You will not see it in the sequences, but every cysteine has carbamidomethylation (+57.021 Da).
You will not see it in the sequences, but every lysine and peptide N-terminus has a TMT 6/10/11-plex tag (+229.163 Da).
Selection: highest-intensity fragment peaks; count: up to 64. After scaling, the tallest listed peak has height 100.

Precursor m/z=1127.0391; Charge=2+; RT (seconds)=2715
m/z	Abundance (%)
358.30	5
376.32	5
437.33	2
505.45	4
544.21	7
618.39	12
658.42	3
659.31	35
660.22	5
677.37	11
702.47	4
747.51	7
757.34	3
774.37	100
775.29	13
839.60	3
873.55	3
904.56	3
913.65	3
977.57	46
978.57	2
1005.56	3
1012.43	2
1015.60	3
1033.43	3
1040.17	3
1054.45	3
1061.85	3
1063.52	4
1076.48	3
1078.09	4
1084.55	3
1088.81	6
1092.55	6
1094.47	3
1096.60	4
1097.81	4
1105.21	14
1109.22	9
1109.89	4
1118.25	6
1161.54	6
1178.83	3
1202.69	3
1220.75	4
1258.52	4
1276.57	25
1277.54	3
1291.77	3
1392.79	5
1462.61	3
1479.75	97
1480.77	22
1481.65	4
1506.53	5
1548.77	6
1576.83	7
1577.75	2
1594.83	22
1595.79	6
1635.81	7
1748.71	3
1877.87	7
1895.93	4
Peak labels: 376.32 [y1], 505.45 [y2], 618.39 [y3], 747.51 [y4], 977.57 [y6], 1092.55 [y7], 1220.75 [y8], 1291.77 [y9], 1392.79 [y10], 1479.75 [y11], 1594.83 [y12], 1895.93 [y15], 544.21 [b3], 659.31 [b4], 774.37 [b5], 1033.43 [b8], 1161.54 [b9], 1276.57 [b10], 1506.53 [b12], 1635.81 [b13], 1748.71 [b14], 1202.69 [y8-H2O], 1576.83 [y12-H2O], 757.34 [b5-NH3], 1015.60 [b8-H2O], 1258.52 [b10-H2O], 1005.56 [a8], 1118.25 [p-H2O^2+], 660.22 [b4 M+1], 775.29 [b5 M+1], 978.57 [y6 M+1], 1277.54 [b10 M+1], 1480.77 [y11 M+1], 1595.79 [y12 M+1]
Plausible peptides:
  QGEDN(+0.98)STAQDTEELEK	99%
PTMs: deamidation on N5
Calculated monoisotopic mass: 2252.0698 Da
Precursor mass error: -2.7 ppm
Intensity explained: 79%
Backbone bonds with an ion: 13 of 15
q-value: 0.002
From protein: Protein LYRIC (MTDH, Q86UE4)
Position in protein: 452-467

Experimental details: Organism: Homo sapiens. The sample: fraction: 2. The enzyme used for digestion was trypsin. The instrument in this experiment was Orbitrap Fusion Lumos; ions were fragmented by CID. Fragment masses are of low resolution, good to about 0.5 m/z.